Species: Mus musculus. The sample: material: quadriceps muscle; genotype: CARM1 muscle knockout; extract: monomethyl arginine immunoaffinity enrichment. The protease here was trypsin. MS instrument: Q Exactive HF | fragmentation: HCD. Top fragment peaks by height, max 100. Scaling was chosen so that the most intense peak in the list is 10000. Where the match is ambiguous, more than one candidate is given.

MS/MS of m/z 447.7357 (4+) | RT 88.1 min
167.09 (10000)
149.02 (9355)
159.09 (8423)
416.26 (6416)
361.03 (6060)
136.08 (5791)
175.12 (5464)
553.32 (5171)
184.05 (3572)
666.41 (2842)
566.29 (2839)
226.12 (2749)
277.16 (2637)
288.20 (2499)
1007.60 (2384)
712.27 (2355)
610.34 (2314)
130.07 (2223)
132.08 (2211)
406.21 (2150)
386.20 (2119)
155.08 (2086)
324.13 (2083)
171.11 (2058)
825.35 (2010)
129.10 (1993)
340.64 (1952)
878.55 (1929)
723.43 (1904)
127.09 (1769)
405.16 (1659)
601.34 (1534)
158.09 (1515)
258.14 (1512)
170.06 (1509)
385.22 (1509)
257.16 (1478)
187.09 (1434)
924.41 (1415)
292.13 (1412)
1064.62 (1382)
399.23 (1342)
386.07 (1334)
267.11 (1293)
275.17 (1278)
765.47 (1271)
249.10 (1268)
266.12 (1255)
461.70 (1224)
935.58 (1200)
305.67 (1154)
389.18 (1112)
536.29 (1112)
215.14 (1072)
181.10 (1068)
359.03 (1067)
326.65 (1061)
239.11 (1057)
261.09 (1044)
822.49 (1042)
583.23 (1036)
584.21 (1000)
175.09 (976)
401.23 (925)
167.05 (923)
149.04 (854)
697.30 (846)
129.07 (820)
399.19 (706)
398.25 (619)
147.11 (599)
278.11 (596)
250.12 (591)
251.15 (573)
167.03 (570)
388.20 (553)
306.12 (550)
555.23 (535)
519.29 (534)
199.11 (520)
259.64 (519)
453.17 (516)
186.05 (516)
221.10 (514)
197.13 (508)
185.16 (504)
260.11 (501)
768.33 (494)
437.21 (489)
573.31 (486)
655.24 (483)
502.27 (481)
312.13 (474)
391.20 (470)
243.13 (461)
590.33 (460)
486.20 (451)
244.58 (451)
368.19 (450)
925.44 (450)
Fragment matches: y3 (416.26); y1 (175.12); y4 (553.32); y5 (666.41); internal PGA (226.12); y4++ (277.16); y2 (288.20); y8 (1007.60); a2 (171.11); y7 (878.55); y9++ (601.34); y1-NH3 (158.09); y3-NH3 (399.23); y6 (765.47); y4-NH3 (536.29); b2-H2O (181.10); internal MEH[+57.0215]E (584.21); y9+++ (401.23); y3-H2O (398.25); b2 (199.11); internal GAM (260.11); internal H[+57.0215]EL (437.21); internal PGAME (486.20)
Candidates: {"TPGAMEH[+57.0215]ELVLHQLR": 0.55, "TPGAMEHE[+57.0215]LVLHQLR": 0.10, "[+57.0215]-TPGAMEHELVLHQLR": 0.05, "other": 0.30}
The fragments leave the site open.
Neutral mass: 1786.914 Da